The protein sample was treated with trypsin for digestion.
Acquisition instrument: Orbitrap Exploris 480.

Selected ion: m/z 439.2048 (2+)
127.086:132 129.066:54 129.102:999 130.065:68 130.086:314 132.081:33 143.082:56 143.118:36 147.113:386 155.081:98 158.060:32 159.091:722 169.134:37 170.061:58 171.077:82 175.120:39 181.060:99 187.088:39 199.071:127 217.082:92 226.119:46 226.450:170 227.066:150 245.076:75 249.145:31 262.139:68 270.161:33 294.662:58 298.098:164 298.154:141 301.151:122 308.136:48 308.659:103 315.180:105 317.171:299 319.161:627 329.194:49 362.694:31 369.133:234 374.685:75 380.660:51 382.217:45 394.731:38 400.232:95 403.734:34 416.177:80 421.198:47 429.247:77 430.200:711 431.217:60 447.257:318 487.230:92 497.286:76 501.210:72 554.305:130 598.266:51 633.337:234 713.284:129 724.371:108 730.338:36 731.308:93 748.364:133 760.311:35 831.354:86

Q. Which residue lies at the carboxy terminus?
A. K (lysine).

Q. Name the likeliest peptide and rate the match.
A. EDWKGDK, probability 0.99

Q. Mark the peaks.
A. 147.113 [y1]; 262.139 [y2]; 319.161 [y3]; 447.257 [y4]; 633.337 [y5]; 317.171 [y5++]; 748.364 [y6]; 374.685 [y6++]; 245.076 [b2]; 129.102 [y1-H2O]; 130.086 [y1-NH3]; 301.151 [y3-H2O]; 429.247 [y4-H2O]; 308.659 [y5-NH3++]; 227.066 [b2-H2O]; 598.266 [b5-H2O]; 713.284 [b6-H2O]; 217.082 [a2]; 430.200 [p-H2O++]; 315.180 [internal WK]; 487.230 [internal DWKG]; 159.091 [imm(W)]